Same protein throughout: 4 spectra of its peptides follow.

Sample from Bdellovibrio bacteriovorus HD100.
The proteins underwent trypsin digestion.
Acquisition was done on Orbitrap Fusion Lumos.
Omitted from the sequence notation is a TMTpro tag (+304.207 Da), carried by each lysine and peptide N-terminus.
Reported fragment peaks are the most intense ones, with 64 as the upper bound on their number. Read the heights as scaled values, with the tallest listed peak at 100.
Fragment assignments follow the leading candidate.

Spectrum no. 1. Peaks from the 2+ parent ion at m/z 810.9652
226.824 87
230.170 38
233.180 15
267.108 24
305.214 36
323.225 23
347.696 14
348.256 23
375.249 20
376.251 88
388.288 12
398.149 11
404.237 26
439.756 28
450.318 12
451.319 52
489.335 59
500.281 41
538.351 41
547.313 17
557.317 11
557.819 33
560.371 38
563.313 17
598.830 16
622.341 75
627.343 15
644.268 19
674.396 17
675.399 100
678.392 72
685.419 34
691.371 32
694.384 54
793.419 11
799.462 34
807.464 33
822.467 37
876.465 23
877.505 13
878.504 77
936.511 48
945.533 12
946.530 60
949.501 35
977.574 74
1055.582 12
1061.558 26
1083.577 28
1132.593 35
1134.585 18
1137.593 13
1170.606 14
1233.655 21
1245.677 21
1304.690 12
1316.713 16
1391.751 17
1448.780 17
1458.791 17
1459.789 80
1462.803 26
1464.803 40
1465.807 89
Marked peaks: tag ion at 305.214, a1+ at 348.256, b1+ at 376.251, y1+ at 451.319, b2+ at 489.335, y2+ at 538.351, b3+ at 560.371, b4+ at 675.399, y3+ at 685.419, y4+ at 799.462, b5+ at 822.467, b6+ at 936.511, y5+ at 946.530, a7+ at 1055.582, y6+ at 1061.558, b7+ at 1083.577, y7+ at 1132.593, b8+ at 1170.606, y8+ at 1245.677
Shortlist: {"AIADFNFSK": "secure, 99%"}

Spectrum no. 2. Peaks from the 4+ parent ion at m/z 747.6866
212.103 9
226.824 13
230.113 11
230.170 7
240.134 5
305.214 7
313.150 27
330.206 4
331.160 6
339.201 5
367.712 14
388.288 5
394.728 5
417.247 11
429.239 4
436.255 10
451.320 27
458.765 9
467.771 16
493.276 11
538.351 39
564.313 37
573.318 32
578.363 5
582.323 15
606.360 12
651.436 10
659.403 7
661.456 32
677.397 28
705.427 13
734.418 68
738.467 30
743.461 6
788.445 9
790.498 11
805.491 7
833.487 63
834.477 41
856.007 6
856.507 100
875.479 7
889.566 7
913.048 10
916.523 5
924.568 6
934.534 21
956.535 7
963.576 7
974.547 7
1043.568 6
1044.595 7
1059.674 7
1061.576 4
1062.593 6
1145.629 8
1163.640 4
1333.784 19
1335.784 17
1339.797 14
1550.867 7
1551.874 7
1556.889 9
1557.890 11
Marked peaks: int TQ-H2O at 212.103, int TQ at 230.113, tag ion at 305.214, int TQT-H2O at 313.150, int TQT at 331.160, y1+ at 451.320, b2+ at 493.276, y2+ at 538.351, b3+ at 564.313, y3+ at 651.436, int PEK at 659.403, b4+ at 677.397, b5+ at 734.418, y4+ at 738.467, y8++ at 743.461, int PEKE at 788.445, a6+ at 805.491, b6+ at 833.487, y10++ at 856.507, int PEKES at 875.479, y11++ at 913.048, b7-H2O+ at 916.523, y6+ at 924.568, b7+ at 934.534, y12++ at 963.576, int PEKESV at 974.547, b8+ at 1062.593, b9-H2O+ at 1145.629, b9+ at 1163.640
Shortlist: {"GMALGVTQTLPEKESVSLSK": "secure, 99%"}
Probable second peptide in the scan: MGLVEPLK (2+, m/z 747.96): b3+ at 606.360, y3+ at 661.456, b4+ at 705.427, y4+ at 790.498, y5+ at 889.566, y7+ at 1059.674

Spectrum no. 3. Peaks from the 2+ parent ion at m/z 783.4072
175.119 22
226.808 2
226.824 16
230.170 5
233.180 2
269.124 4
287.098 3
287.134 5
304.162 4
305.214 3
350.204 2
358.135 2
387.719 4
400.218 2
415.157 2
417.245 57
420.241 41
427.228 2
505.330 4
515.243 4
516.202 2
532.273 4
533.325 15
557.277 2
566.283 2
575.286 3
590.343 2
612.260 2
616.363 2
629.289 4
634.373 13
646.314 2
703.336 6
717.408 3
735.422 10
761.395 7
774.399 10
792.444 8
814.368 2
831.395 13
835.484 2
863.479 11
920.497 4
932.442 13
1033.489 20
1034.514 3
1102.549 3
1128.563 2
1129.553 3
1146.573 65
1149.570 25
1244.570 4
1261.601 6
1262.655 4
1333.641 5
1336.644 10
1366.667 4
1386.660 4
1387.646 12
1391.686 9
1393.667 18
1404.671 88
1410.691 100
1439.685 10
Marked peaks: y1+ at 175.119, int GND at 287.098, y2-NH3+ at 287.134, y2+ at 304.162, tag ion at 305.214, int AGND at 358.135, y3-NH3+ at 400.218, y3+ at 417.245, b1+ at 420.241, a2+ at 505.330, y4-NH3+ at 515.243, y4+ at 532.273, b2+ at 533.325, b3-H2O+ at 616.363, y5-NH3+ at 629.289, b3+ at 634.373, y5+ at 646.314, y6+ at 703.336, b4-H2O+ at 717.408, b4+ at 735.422, precursor-H2O++ at 774.399, b5+ at 792.444, y8-NH3+ at 814.368, y8+ at 831.395, a6+ at 835.484, b6+ at 863.479, b7+ at 920.497, y9+ at 932.442, y10+ at 1033.489, y11-H2O+ at 1128.563, y11-NH3+ at 1129.553, y11+ at 1146.573, b9+ at 1149.570, b10+ at 1262.655, b11+ at 1391.686
Shortlist: {"DITTGAGNDIER": "secure, 99%"}

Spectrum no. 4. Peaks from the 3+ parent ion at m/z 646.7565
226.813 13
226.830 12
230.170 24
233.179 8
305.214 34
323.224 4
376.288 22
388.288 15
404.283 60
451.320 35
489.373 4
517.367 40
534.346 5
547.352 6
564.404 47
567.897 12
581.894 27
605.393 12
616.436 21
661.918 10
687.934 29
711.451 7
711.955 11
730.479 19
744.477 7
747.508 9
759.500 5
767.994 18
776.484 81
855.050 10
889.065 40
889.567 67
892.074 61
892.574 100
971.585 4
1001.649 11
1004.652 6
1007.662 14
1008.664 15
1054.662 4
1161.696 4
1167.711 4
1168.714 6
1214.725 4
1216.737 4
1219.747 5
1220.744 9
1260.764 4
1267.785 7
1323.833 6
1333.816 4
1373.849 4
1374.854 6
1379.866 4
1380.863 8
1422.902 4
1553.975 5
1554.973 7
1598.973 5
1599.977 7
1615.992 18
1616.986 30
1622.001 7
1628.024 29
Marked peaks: tag ion at 305.214, a1+ at 376.288, b1+ at 404.283, y1+ at 451.320, a2+ at 489.373, b2+ at 517.367, y2+ at 564.404, b5++ at 581.894, b3+ at 616.436, y6++ at 661.918, b7++ at 687.934, y7++ at 711.451, y7++ isotope at 711.955, b4+ at 730.479, b8++ at 744.477, int IVNK at 759.500, y8++ at 767.994, y4+ at 776.484, b7+ at 1374.854
Shortlist: {"VIVNKPDLK": "secure, 99%"}

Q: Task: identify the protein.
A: ATP-dependent zinc metalloprotease FtsH 1 (ftsH1, Q6MLS7).

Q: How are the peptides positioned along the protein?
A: AIADFNFSK (32-40), VIVNKPDLK (328-336), GMALGVTQTLPEKESVSLSK (451-470), DITTGAGNDIER (493-504).

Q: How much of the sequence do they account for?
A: The protein has 645 residues and they cover 50 of them (8%).